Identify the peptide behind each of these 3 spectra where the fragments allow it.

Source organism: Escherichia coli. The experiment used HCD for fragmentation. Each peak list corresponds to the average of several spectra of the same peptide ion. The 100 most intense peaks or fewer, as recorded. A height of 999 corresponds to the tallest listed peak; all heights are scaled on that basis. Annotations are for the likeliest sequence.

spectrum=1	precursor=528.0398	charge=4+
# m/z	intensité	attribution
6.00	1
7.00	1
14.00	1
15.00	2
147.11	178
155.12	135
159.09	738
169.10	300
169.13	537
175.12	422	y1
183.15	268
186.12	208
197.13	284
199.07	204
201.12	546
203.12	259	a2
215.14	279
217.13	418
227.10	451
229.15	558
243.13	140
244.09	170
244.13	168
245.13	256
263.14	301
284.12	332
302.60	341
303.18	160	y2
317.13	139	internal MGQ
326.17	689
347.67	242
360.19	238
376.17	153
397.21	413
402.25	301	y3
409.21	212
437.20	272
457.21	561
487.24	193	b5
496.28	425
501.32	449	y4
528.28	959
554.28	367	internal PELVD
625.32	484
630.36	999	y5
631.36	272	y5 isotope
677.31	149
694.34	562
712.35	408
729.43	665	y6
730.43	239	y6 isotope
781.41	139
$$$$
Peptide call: VMGQALPELVDQVVEVVQR
Confidence in the match: strong
Protein: UPF0250 protein YbeD (ybeD, P0A8J4); Protein's organism: Escherichia coli

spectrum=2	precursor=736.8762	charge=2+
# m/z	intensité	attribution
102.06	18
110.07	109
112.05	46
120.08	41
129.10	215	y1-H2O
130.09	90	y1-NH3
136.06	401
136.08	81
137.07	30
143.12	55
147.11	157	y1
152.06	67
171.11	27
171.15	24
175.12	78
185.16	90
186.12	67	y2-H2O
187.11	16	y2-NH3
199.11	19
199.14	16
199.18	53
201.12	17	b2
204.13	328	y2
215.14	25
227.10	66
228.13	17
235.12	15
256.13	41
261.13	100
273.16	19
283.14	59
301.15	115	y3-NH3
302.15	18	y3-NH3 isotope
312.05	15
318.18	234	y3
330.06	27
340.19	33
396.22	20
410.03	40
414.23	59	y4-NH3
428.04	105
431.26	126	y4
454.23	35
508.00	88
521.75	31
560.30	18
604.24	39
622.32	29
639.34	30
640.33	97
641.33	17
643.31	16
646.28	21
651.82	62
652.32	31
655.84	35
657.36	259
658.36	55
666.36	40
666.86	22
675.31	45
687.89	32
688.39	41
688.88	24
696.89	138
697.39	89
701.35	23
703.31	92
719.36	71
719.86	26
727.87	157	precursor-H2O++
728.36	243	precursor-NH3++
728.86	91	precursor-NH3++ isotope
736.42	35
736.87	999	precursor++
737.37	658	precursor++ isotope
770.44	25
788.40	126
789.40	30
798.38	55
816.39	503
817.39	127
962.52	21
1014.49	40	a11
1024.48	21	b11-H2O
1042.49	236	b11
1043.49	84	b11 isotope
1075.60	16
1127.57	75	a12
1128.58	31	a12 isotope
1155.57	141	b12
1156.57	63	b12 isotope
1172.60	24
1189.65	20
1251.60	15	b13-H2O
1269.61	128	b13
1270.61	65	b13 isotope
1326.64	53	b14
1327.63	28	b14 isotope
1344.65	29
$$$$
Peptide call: VTAGNGNNNVTLNGK
Confidence in the match: strong

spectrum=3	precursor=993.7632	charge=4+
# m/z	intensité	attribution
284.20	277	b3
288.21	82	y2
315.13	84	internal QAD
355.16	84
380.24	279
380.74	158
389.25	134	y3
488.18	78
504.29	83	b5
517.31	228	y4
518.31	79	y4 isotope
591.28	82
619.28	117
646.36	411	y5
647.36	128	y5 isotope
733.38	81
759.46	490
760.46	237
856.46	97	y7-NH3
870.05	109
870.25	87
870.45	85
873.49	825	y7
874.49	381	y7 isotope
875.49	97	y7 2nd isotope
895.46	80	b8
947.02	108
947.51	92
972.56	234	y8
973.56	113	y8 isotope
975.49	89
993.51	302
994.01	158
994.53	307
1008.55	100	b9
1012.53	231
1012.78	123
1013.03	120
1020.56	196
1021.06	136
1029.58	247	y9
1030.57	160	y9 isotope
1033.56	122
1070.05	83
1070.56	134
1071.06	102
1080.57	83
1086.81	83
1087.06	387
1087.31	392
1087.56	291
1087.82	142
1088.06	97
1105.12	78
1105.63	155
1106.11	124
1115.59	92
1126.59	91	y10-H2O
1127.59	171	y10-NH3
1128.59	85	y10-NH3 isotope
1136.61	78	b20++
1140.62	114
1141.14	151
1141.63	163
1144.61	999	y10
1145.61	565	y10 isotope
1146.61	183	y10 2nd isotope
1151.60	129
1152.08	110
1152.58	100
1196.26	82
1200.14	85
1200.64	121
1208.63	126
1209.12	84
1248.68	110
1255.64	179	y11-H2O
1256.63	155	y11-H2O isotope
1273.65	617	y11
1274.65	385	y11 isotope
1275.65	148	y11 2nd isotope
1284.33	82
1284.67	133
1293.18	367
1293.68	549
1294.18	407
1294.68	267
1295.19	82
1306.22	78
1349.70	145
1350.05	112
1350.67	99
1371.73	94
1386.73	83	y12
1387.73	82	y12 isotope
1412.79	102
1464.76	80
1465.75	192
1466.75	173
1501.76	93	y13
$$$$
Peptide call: VALYGIDYLMKDKLAQ[Deamidated]FTSLQADLEN[Deamidated]GVNLEQTIR
Confidence in the match: moderate
Could also be: VALYGIDYLMKDKLAQFTSLQ[Deamidated]ADLEN[Deamidated]GVNLEQTIR (very weak)
The fragments leave the site open.
Protein: Formate acetyltransferase 1 (pflB, P09373); Protein's organism: Escherichia coli